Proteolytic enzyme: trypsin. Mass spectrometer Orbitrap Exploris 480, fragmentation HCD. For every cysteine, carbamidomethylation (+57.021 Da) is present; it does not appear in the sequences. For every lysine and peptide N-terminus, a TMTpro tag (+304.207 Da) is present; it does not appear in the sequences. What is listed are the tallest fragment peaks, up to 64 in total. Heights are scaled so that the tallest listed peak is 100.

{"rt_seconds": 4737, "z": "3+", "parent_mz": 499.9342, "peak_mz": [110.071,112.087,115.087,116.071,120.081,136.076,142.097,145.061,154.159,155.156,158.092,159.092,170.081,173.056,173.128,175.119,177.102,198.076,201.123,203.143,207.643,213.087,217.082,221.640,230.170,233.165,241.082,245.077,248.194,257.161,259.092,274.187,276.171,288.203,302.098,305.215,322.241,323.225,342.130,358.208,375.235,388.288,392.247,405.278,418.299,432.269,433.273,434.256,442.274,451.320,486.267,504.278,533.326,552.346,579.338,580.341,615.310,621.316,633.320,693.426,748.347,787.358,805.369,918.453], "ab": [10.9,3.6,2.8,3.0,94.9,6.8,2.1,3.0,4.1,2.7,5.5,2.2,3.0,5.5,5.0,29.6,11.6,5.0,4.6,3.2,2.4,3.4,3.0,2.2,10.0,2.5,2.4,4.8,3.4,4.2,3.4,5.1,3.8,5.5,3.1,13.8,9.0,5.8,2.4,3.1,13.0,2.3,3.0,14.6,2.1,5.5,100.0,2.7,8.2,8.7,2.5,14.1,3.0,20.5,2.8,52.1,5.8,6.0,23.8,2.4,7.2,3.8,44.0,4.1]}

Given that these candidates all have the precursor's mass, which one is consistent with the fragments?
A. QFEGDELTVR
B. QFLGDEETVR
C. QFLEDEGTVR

QFLGDEETVR, candidate B. How many b and y ions match? 6 for A, 11 for B and 8 for C.

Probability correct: 0.99
Fragment matches: y(1) = 175.119 | y(2) = 274.187 | y(3) = 375.235 | y(4) = 504.278 | y(5) = 633.320 | y(6) = 748.347 | y(7) = 805.369 | y(8) = 918.453 | b(1) = 433.273 | b(2) = 580.341 | b(3) = 693.426 | y(1)-NH3 = 158.092 | y(2)-NH3 = 257.161 | y(3)-NH3 = 358.208 | y(4)-H2O = 486.267 | y(5)-H2O = 615.310 | y(7)-H2O = 787.358 | a(1) = 405.278 | a(2) = 552.346 | int GD-CO = 145.061 | int GD = 173.056 | int TV-CO = 173.128 | int TV = 201.123 | int DE-CO = 217.082 | int EE-H2O = 241.082 | int DE = 245.077 | int EE = 259.092 | int GDE = 302.098 | imm R-NH3 = 112.087 | imm F = 120.081 | whole tag = 305.215